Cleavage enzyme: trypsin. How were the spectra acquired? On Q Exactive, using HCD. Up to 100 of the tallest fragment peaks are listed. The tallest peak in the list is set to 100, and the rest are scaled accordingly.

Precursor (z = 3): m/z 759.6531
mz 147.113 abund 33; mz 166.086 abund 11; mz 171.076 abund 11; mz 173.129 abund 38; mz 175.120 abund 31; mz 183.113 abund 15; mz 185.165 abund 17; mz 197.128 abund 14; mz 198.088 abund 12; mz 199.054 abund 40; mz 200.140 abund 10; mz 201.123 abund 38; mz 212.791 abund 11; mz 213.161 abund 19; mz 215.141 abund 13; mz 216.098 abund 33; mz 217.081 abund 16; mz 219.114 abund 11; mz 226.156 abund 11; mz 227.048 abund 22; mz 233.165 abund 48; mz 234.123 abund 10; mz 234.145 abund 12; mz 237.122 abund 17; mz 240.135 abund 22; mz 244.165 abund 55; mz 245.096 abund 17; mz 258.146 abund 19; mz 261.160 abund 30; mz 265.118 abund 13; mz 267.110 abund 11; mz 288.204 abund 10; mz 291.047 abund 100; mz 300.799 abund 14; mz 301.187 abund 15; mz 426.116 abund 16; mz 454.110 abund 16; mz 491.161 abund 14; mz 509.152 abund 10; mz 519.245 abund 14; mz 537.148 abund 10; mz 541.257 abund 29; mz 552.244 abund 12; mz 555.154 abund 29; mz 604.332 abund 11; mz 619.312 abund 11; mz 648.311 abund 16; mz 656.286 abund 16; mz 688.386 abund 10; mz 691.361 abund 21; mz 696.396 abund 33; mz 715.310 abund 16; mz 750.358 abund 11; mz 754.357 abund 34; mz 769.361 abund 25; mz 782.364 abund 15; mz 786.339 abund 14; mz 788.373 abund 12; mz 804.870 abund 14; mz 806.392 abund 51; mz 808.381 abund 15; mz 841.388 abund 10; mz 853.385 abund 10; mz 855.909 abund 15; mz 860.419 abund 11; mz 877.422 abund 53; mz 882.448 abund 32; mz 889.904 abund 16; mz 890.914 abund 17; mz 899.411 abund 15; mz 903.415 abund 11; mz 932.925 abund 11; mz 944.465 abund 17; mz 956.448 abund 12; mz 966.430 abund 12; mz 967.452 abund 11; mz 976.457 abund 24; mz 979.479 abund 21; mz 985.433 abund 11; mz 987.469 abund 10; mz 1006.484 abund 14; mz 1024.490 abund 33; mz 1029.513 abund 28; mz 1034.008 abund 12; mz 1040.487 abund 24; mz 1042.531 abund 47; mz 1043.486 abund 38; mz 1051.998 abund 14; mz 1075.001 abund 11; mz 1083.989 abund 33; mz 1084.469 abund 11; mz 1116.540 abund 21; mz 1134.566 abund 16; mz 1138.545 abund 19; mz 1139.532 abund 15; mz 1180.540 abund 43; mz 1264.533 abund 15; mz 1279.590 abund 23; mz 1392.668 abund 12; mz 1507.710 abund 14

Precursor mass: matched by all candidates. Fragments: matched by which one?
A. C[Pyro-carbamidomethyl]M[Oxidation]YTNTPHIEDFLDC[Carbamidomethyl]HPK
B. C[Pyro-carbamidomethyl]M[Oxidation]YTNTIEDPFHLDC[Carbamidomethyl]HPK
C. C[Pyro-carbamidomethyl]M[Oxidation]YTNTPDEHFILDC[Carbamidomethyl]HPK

Choice C, C[Pyro-carbamidomethyl]M[Oxidation]YTNTPDEHFILDC[Carbamidomethyl]HPK. Matched b and y ions by option: 11 for A, 11 for B and 14 for C.

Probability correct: 0.90
Peaks accounted for:
147.113: y1
226.156: y2-H2O
227.048: b2-CH4SO
244.165: y2
291.047: b2
426.116: a3
454.110: b3
491.161: b4-CH4SO
537.148: b4-H2O
541.257: y4
555.154: b4
648.311: y10^2+
656.286: y5
754.357: y12^2+
769.361: y6
804.870: y13^2+
853.385: y14-NH3^2+
882.448: y7
903.415: y15-H2O^2+
985.433: y16-NH3^2+
1029.513: y8
1507.710: y12